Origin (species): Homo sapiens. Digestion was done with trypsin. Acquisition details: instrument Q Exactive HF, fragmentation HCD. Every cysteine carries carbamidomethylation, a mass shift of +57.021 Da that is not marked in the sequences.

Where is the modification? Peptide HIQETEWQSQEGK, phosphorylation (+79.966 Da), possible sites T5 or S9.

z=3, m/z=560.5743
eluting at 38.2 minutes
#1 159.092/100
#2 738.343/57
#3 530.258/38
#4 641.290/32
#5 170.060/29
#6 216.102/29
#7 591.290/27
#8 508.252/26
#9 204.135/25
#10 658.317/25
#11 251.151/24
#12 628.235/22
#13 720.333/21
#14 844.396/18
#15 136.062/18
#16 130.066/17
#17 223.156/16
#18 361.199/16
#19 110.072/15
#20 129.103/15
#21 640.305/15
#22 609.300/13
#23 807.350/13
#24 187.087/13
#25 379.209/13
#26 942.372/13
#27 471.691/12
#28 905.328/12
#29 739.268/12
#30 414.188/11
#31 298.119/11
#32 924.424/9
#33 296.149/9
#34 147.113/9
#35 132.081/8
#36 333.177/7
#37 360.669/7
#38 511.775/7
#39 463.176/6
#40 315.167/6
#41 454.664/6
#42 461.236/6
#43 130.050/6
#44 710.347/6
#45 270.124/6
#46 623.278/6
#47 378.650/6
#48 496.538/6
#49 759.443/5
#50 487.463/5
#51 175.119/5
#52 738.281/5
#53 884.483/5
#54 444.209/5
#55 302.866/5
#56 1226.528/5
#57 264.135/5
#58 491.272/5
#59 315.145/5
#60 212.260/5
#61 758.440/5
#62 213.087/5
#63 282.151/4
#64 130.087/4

b5 at 609.300, y5 at 628.235 and b6 at 738.343: consistent with S9, not with T5. Localized to S9: HIQETEWQS[Phospho]QEGK.

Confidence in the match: 0.99
Fragment assignments: 110.072 (immonium H), 129.103 (y1-H2O), 130.087 (y1-NH3), 147.113 (y1), 159.092 (immonium W), 204.135 (y2), 223.156 (a2), 251.151 (b2), 296.149 (b5-H2O 2+), 315.145 (int(WQ)), 315.167 (y3-H2O), 333.177 (y3), 360.669 (b6-H2O 2+), 361.199 (b3-H2O), 378.650 (y6 2+), 379.209 (b3), 444.209 (y4-NH3), 461.236 (y4), 463.176 (y7-NH3 2+), 471.691 (y7 2+), 508.252 (b4), 530.258 (y5-H3PO4), 591.290 (b5-H2O), 609.300 (b5), 628.235 (y5), 658.317 (y6-H3PO4), 710.347 (a6), 720.333 (b6-H2O), 738.281 (y6-H2O), 738.343 (b6), 739.268 (y6-NH3), 844.396 (y7-H3PO4), 924.424 (b7), 942.372 (y7)